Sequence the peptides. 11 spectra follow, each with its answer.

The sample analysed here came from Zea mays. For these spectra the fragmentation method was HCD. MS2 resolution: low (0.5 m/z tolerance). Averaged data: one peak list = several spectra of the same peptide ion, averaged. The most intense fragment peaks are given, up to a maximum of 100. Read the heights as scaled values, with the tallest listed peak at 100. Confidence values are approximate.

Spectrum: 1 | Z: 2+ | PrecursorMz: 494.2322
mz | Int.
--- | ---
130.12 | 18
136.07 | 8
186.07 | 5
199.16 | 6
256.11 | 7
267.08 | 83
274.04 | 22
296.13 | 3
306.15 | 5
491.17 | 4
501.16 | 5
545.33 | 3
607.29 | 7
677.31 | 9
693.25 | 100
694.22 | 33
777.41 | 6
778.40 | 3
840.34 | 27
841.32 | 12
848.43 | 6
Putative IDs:
* FFSWDSAK, high, 90%
PTMs: none
Intensity explained: 71%
Fragment assignments: 130.12 = y(1)-17, 267.08 = a(2), 693.25 = y(6), 694.22 = y(6) 13C, 840.34 = y(7)

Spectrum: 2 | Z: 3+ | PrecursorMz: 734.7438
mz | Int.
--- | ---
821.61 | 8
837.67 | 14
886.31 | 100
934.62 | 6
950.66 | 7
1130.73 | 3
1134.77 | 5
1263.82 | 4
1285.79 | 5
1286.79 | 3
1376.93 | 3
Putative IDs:
* GFQVPPAELEALLITHPEIK, high, 90%
PTMs: none
Intensity explained: 84%
Fragment assignments: 837.67 = y(15)^2+ or y(7), 886.31 = y(16)^2+, 950.66 = y(8), 1134.77 = y(10), 1263.82 = y(11), 1376.93 = y(12)

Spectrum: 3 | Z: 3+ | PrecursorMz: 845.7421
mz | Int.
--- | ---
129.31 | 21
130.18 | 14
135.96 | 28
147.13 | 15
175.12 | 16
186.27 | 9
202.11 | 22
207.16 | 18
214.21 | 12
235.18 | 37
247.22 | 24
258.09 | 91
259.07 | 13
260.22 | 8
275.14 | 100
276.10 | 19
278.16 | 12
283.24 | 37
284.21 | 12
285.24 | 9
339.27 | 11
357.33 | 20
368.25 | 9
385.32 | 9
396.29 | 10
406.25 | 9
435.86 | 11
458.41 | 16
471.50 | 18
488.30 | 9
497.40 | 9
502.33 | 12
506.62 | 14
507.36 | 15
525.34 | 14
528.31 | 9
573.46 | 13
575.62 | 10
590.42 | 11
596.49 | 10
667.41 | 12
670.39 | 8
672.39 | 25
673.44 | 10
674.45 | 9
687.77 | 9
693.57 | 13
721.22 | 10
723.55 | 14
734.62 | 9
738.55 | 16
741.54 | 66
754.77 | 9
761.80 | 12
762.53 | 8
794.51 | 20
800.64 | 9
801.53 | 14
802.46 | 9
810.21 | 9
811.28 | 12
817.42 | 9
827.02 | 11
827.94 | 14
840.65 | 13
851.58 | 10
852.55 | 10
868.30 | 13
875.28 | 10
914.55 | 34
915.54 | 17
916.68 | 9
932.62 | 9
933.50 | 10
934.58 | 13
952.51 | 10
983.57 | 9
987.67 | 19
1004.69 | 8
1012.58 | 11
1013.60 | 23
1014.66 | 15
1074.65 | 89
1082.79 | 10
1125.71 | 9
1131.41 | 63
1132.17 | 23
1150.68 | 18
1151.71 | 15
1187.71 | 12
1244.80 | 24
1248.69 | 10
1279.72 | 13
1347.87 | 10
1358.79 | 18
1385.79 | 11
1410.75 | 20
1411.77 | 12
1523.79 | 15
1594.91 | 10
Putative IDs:
* HHPGQIEAAAIMEHVLEGSSYMK, very high, 99%
PTMs: none
Intensity explained: 35%
Fragment assignments: 147.13 = y(1), 247.22 = a(2), 275.14 = b(2), 278.16 = y(2), 435.86 = b(8)^2+, 471.50 = b(9)^2+, 528.31 = y(4), 670.39 = b(6), 672.39 = y(6), 673.44 = y(6) 13C, 693.57 = b(13)^2+, 801.53 = y(7), 868.30 = b(16)^2+, 914.55 = y(8), 915.54 = y(8) 13C, 932.62 = b(17)^2+, 933.50 = y(17)^2+, 1004.69 = b(19)^2+, 1012.58 = b(10), 1013.60 = y(9), 1014.66 = y(9) 13C, 1082.79 = y(20)^2+, 1125.71 = b(11), 1131.41 = y(21)^2+, 1150.68 = y(10), 1151.71 = y(10) 13C, 1279.72 = y(11), 1385.79 = b(13), 1410.75 = y(12), 1411.77 = y(12) 13C, 1523.79 = y(13), 1594.91 = y(14)

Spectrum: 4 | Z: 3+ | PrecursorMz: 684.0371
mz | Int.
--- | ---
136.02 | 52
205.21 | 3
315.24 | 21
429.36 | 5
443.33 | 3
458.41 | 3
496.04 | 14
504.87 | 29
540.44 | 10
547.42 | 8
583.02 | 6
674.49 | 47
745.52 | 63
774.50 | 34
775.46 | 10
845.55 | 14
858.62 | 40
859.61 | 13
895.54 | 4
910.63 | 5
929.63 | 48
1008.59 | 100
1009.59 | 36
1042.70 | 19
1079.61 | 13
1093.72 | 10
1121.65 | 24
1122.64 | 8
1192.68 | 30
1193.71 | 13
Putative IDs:
* GFLRGDQYAIALALLDEGK, high, 90%
PTMs: none
Intensity explained: 88%
Fragment assignments: 136.02 = imm(Y), 205.21 = b(2), 315.24 = y(3)-18, 496.04 = b(9)-18^2+, 504.87 = b(9)^2+, 674.49 = y(6), 745.52 = y(7), 774.50 = b(7), 775.46 = b(7) 13C, 858.62 = y(8), 929.63 = y(9), 1008.59 = b(9), 1009.59 = b(9) 13C, 1042.70 = y(10), 1093.72 = a(10), 1121.65 = b(10), 1122.64 = b(10) 13C, 1192.68 = b(11), 1193.71 = b(11) 13C

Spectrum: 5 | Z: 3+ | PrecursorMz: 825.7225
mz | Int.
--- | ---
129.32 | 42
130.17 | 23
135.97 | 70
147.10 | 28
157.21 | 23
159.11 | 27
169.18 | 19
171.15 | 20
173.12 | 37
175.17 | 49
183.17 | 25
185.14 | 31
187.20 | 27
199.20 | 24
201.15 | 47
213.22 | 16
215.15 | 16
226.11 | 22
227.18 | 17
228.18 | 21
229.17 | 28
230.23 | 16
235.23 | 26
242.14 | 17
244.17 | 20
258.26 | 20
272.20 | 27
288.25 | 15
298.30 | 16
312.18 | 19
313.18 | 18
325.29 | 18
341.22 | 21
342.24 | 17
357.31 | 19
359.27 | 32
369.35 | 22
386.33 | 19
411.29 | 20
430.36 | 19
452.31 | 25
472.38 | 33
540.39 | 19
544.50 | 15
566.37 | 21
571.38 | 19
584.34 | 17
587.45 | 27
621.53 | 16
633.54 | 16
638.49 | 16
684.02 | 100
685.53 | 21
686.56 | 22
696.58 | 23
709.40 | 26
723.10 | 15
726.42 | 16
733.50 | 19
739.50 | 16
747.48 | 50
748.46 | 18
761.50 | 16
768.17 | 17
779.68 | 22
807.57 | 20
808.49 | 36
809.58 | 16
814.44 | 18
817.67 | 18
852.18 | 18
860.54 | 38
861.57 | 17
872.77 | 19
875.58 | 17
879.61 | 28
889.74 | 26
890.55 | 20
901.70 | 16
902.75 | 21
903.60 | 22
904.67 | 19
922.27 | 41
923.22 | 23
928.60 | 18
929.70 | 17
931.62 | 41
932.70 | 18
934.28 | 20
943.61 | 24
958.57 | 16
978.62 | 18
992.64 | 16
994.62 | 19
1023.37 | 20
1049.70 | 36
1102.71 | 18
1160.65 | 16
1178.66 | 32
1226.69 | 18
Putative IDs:
* FSYGEPMTVESSTQAIC[Carbamidomethyl]DLALR, very high, 99%
PTMs: carbamidomethylation on C17
Intensity explained: 22%
Fragment assignments: 135.97 = imm(Y), 157.21 = y(1)-18, 175.17 = y(1), 235.23 = b(2), 288.25 = y(2), 359.27 = y(3), 472.38 = y(4), 584.34 = b(5), 587.45 = y(5), 747.48 = y(6), 748.46 = y(6) 13C, 808.49 = b(15)^2+, 860.54 = y(7), 861.57 = y(7) 13C, 931.62 = y(8), 932.70 = y(8) 13C, 1160.65 = y(10)

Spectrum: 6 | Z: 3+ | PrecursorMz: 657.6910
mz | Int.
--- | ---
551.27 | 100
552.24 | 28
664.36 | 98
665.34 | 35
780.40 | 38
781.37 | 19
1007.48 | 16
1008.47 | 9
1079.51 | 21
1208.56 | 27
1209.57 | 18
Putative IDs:
* KYDILFIADEVITAFGR, high, 90%
PTMs: none
Intensity explained: 100%
Fragment assignments: 551.27 = y(5), 552.24 = y(5) 13C, 664.36 = y(6), 665.34 = y(6) 13C, 780.40 = b(6), 781.37 = b(6) 13C, 1007.48 = y(9), 1008.47 = y(9) 13C, 1079.51 = b(9), 1208.56 = b(10), 1209.57 = b(10) 13C

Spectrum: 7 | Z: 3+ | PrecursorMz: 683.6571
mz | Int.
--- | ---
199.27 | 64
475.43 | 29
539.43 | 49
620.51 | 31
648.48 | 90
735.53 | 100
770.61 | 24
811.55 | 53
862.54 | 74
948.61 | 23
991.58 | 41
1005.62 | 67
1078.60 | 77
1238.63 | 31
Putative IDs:
* HIHLFYC[Carbamidomethyl]SEC[Carbamidomethyl]EELALK, high, 90%
PTMs: carbamidomethylation on C7 and carbamidomethylation on C10
Intensity explained: 49%
Fragment assignments: 648.48 = b(5), 811.55 = b(6), 862.54 = y(7), 991.58 = y(8), 1078.60 = y(9), 1238.63 = y(10)

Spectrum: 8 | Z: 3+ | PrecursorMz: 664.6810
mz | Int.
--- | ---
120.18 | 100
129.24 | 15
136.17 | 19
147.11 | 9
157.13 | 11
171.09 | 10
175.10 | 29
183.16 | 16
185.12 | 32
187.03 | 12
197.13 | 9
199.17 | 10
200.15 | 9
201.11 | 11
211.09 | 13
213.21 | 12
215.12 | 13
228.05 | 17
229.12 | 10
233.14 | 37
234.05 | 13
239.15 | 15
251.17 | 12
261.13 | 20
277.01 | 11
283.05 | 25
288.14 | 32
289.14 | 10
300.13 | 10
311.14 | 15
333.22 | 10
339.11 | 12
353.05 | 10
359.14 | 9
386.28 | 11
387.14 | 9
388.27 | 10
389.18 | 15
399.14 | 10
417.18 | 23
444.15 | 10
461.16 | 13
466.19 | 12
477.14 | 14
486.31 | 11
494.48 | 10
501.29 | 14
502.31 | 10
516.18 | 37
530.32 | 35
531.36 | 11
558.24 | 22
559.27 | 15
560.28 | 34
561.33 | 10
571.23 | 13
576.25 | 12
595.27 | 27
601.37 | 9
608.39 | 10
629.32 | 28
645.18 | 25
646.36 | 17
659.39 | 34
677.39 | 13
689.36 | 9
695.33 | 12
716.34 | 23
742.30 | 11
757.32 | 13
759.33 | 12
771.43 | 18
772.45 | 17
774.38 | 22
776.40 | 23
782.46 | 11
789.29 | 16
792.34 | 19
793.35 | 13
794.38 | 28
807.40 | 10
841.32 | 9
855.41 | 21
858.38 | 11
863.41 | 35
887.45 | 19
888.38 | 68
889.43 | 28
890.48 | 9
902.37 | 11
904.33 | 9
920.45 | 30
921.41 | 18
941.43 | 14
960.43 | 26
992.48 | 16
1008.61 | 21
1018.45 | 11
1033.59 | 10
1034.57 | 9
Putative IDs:
* FLGVTDSSLLADGGELEIR, very high, 99%
PTMs: none
Intensity explained: 31%
Fragment assignments: 120.18 = imm(F), 175.10 = y(1), 233.14 = a(2), 261.13 = b(2), 288.14 = y(2), 300.13 = b(3)-18, 399.14 = y(3)-18 or b(4)-18, 417.18 = y(3) or b(4), 530.32 = y(4), 531.36 = y(4) 13C, 659.39 = y(5), 716.34 = y(6), 789.29 = b(8)-18, 807.40 = b(8), 888.38 = y(8), 889.43 = y(8) 13C, 920.45 = b(9), 921.41 = b(9) 13C, 1033.59 = b(10)

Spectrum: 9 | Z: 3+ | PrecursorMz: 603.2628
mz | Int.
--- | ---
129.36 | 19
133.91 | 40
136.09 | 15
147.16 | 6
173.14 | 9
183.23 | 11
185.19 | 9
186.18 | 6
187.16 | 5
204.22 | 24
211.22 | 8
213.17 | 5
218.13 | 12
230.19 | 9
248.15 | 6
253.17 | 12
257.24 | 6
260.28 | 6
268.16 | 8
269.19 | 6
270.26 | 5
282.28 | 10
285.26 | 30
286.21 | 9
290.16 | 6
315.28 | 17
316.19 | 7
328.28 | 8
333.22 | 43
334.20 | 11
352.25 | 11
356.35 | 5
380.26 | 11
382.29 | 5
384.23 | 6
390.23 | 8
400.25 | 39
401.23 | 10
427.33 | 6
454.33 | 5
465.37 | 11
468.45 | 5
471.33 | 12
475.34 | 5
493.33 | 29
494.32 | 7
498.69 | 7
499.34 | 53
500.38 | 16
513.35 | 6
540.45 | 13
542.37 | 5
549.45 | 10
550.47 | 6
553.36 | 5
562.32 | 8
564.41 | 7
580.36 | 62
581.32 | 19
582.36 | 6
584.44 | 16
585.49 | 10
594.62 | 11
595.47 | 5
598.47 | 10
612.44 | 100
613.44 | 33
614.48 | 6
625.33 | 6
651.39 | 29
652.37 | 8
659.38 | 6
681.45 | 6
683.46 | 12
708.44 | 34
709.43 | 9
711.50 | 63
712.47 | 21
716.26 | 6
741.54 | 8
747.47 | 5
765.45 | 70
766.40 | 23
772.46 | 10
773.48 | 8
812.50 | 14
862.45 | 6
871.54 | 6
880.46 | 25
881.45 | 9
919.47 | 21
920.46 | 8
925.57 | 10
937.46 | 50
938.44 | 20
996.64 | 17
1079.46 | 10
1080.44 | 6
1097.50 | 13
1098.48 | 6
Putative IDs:
* FHDVLVC[Carbamidomethyl]GDGGASC[Carbamidomethyl]EGK, very high, 99%
PTMs: carbamidomethylation on C7 and carbamidomethylation on C14
Intensity explained: 68%
Fragment assignments: 147.16 = y(1), 204.22 = y(2), 257.24 = a(2), 285.26 = b(2), 315.28 = y(3)-18, 333.22 = y(3), 356.35 = b(6)^2+, 382.29 = b(3)-18, 400.25 = b(3), 401.23 = b(3) 13C, 471.33 = a(4), 475.34 = y(4)-18, 493.33 = y(4), 494.32 = y(4) 13C, 499.34 = b(4), 500.38 = b(4) 13C, 513.35 = b(9)-18^2+, 540.45 = y(11)-18^2+, 549.45 = y(11)^2+, 562.32 = y(5)-18, 580.36 = y(5), 581.32 = y(5) 13C, 584.44 = a(5), 612.44 = b(5), 613.44 = b(5) 13C, 651.39 = y(6), 652.37 = y(6) 13C, 683.46 = a(6), 708.44 = y(7), 709.43 = y(7) 13C, 711.50 = b(6), 712.47 = b(6) 13C, 765.45 = y(8), 766.40 = y(8) 13C, 862.45 = y(9)-18, 871.54 = b(7), 880.46 = y(9), 881.45 = y(9) 13C, 919.47 = y(10)-18, 920.46 = y(10)-18 13C, 937.46 = y(10), 938.44 = y(10) 13C, 1079.46 = y(11)-18, 1097.50 = y(11), 1098.48 = y(11) 13C

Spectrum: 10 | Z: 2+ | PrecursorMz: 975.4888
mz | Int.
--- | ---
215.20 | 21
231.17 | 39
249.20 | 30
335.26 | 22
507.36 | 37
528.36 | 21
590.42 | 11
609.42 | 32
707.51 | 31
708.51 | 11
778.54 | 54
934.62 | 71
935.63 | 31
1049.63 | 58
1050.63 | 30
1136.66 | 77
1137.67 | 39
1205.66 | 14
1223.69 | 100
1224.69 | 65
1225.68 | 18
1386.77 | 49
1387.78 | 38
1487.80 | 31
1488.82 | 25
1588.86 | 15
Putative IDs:
* FTLTTYSSN[Deamidated]GVAVTATSTK, very high, 99%
PTMs: deamidation on N9
Intensity explained: 90%
Fragment assignments: 231.17 = b(2)-18, 249.20 = b(2), 335.26 = y(3), 507.36 = y(5), 590.42 = y(6)-18, 707.51 = y(7), 708.51 = y(7) 13C, 778.54 = y(8), 934.62 = y(10), 935.63 = y(10) 13C, 1049.63 = y(11), 1050.63 = y(11) 13C, 1136.66 = y(12), 1137.67 = y(12) 13C, 1205.66 = y(13)-18, 1223.69 = y(13), 1224.69 = y(13) 13C, 1386.77 = y(14), 1387.78 = y(14) 13C, 1487.80 = y(15), 1488.82 = y(15) 13C, 1588.86 = y(16)

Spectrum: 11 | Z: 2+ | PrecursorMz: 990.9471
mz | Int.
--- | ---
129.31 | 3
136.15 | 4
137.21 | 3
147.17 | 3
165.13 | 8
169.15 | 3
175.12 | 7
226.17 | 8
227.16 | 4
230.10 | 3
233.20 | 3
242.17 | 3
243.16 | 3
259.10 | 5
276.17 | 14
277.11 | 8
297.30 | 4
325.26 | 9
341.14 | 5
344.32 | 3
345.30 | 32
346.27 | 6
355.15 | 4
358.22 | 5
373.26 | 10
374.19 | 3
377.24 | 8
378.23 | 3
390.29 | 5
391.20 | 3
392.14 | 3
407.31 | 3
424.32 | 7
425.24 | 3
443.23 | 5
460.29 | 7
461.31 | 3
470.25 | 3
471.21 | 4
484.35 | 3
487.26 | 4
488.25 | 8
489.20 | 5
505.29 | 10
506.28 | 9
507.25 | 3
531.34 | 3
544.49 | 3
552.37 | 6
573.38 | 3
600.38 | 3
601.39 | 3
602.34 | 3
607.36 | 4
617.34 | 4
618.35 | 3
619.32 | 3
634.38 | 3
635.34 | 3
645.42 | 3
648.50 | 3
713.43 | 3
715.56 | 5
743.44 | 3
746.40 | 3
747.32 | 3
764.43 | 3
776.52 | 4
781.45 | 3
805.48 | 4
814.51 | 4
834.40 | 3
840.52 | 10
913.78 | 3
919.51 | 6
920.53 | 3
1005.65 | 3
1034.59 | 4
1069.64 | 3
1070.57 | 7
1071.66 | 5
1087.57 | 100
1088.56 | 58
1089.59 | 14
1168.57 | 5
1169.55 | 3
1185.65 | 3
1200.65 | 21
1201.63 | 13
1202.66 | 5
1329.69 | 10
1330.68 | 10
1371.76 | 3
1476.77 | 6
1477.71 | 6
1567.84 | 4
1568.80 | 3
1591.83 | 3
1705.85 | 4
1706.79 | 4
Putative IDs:
* FQNDFELPANC[Carbamidomethyl]NADGIR, very high, 99%
PTMs: carbamidomethylation on C11
Intensity explained: 60%
Fragment assignments: 175.12 = y(1), 259.10 = b(2)-17, 276.17 = b(2), 345.30 = y(3), 373.26 = b(3)-17, 374.19 = b(3)-17 13C, 390.29 = b(3), 443.23 = y(4)-17, 460.29 = y(4), 461.31 = y(4) 13C, 487.26 = b(4)-18, 488.25 = b(4)-17, 505.29 = b(4), 531.34 = y(5), 634.38 = b(5)-18, 645.42 = y(6), 764.43 = b(6)-17, 781.45 = b(6), 805.48 = y(7), 919.51 = y(8), 920.53 = y(8) 13C, 1034.59 = a(9), 1069.64 = y(10)-18, 1070.57 = y(10)-17, 1071.66 = y(10)-17 13C, 1087.57 = y(10), 1088.56 = y(10) 13C, 1200.65 = y(11), 1201.63 = y(11) 13C, 1329.69 = y(12), 1330.68 = y(12) 13C, 1476.77 = y(13), 1477.71 = y(13) 13C, 1591.83 = y(14), 1705.85 = y(15), 1706.79 = y(15) 13C